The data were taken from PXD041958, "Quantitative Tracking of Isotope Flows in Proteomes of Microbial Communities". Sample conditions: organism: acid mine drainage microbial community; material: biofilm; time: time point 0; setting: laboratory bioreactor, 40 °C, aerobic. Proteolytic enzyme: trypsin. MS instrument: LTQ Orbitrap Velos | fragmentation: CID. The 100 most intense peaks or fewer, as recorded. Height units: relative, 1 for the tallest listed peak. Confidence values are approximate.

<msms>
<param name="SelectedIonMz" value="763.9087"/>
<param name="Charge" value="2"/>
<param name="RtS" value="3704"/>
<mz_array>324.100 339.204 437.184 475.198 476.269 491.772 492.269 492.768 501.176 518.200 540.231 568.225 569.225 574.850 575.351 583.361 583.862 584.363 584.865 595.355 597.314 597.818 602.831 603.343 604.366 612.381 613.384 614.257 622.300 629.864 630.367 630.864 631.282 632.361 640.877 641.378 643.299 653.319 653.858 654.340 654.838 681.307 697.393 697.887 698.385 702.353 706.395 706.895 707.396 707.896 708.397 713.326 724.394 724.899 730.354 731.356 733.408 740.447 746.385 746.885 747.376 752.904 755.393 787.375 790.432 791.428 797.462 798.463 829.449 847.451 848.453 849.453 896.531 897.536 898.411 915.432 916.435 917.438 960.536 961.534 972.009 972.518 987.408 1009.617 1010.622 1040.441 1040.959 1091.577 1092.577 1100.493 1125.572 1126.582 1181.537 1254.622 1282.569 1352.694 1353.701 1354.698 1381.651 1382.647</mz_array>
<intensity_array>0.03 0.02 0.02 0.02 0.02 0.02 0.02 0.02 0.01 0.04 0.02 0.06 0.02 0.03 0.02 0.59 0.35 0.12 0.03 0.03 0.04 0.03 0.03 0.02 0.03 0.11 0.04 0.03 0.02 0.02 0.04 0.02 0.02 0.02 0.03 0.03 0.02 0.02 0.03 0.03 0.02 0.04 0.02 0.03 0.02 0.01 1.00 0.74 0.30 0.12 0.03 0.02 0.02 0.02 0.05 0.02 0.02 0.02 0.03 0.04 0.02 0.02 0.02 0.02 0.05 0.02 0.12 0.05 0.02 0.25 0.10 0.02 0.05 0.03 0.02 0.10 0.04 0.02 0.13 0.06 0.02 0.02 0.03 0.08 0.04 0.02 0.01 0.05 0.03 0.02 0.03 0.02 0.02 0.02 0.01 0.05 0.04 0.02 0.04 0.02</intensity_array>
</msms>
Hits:
1) DMDRLVGQPIQVR: near certain, 99%
Mods: none
Chemical formula: C64H111N21O20S
Calculated monoisotopic mass: 1525.8035 Da
Mass error: -0.4 ppm
Cleavages seen: 10 of 12
Assignments: 339.204 internal QPI | 501.176 b4-NH3 | 518.200 b4 | 574.850 y10-NH3²⁺ | 575.351 y10-NH3²⁺ iso1 | 583.361 y10²⁺ | 583.862 y10²⁺ iso1 | 584.363 y10²⁺ iso2 | 584.865 y10²⁺ iso3 | 595.355 y5-NH3 | 612.381 y5 | 613.384 y5 iso1 | 614.257 b5-NH3 | 631.282 b5 | 632.361 y11-NH3²⁺ | 640.877 y11²⁺ | 641.378 y11²⁺ iso1 | 697.393 y12-H2O²⁺ | 697.887 y12-NH3²⁺ | 698.385 y12-NH3²⁺ iso1 | 706.395 y12²⁺ | 706.895 y12²⁺ iso1 | 707.396 y12²⁺ iso2 | 707.896 y12²⁺ iso3 | 713.326 b6-NH3 | 730.354 b6 | 731.356 b6 iso1 | 740.447 y6 | 755.393 p-NH3²⁺ | 787.375 b7 | 797.462 y7 | 798.463 y7 iso1 | 896.531 y8 | 897.536 y8 iso1 | 898.411 b8-NH3 | 915.432 b8 | 916.435 b8 iso1 | 917.438 b8 iso2 | 1009.617 y9 | 1010.622 y9 iso1 | 1125.572 b10 | 1126.582 b10 iso1 | 1352.694 b12 | 1353.701 b12 iso1 | 1354.698 b12 iso2